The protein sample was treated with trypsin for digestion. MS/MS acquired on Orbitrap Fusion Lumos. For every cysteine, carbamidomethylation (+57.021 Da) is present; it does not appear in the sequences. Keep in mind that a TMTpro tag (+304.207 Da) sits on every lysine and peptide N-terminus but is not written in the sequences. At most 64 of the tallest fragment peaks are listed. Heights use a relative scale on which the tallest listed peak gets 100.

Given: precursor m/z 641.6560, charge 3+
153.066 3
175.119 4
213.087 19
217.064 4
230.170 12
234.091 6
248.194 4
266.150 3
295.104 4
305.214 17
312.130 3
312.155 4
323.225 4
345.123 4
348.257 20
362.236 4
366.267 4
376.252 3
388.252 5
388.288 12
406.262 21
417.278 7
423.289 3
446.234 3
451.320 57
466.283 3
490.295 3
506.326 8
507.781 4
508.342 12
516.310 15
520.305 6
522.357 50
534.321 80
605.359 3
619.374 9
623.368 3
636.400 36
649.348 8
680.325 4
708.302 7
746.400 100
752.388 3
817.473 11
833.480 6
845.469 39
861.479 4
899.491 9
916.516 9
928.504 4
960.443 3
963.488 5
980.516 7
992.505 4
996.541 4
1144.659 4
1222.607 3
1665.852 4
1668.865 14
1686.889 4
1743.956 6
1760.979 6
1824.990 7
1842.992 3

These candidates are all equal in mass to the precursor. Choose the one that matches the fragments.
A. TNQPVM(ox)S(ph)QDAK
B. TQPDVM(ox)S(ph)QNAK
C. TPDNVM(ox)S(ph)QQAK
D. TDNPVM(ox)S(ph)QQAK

Choice B, TQPDVM(ox)S(ph)QNAK. How many b and y ions does each candidate match? 4 for A, 8 for B, 3 for C and 3 for D.

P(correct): 99%
Explained peaks: internal PD at 213.087, intact tag at 305.214, internal PDV at 312.155, b1 at 406.262, y1 at 451.320, a2 at 506.326, b2-H2O at 516.310, y2 at 522.357, b2 at 534.321, y3-NH3 at 619.374, y3 at 636.400, b4 at 746.400, a5 at 817.473, y5-H3PO4 at 833.480, b5 at 845.469, b6-CH4SO at 928.504, y6-H3PO4 at 980.516, b6 at 992.505